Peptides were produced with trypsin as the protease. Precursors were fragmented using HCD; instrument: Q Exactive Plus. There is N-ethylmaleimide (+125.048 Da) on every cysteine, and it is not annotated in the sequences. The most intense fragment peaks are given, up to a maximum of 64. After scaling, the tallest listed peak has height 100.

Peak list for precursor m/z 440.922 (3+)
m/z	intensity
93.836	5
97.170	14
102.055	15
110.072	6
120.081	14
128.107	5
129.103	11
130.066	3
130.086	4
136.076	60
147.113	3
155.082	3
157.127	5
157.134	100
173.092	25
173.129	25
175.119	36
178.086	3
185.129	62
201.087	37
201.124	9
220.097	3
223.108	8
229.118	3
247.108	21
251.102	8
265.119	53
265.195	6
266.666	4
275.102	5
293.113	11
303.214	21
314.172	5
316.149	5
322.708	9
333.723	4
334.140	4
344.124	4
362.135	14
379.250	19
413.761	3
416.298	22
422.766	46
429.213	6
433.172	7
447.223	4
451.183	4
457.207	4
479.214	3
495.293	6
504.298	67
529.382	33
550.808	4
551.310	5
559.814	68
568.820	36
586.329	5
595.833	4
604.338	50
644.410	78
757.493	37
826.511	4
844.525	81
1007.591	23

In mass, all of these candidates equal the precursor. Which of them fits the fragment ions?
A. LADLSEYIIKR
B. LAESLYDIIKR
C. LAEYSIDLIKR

Choice C, LAEYSIDLIKR. Tally of matched b and y ions: 8 for A, 13 for B and 17 for C.

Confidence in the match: near certain, 99%
Annotated peaks:
m/z 102.055: imm. E
m/z 136.076: imm. Y
m/z 157.134: a2
m/z 173.092: AE-CO internal
m/z 173.129: SI-CO internal
m/z 175.119: y1
m/z 185.129: b2
m/z 201.087: AE internal
m/z 201.124: SI internal
m/z 223.108: YS-CO internal
m/z 229.118: ID internal
m/z 251.102: YS internal
m/z 265.119: EY-CO internal
m/z 265.195: y4++
m/z 275.102: EY-H2O internal
m/z 293.113: EY internal
m/z 303.214: y2
m/z 314.172: b3
m/z 316.149: SID internal
m/z 322.708: y5++
m/z 379.250: y6++
m/z 413.761: y7-H2O++
m/z 416.298: y3
m/z 422.766: y7++
m/z 451.183: AEYS internal
m/z 479.214: YSID internal
m/z 495.293: y8-H2O++
m/z 504.298: y8++
m/z 529.382: y4
m/z 559.814: y9-H2O++
m/z 568.820: y9++
m/z 604.338: y10++
m/z 644.410: y5
m/z 757.493: y6
m/z 826.511: y7-H2O
m/z 844.525: y7
m/z 1007.591: y8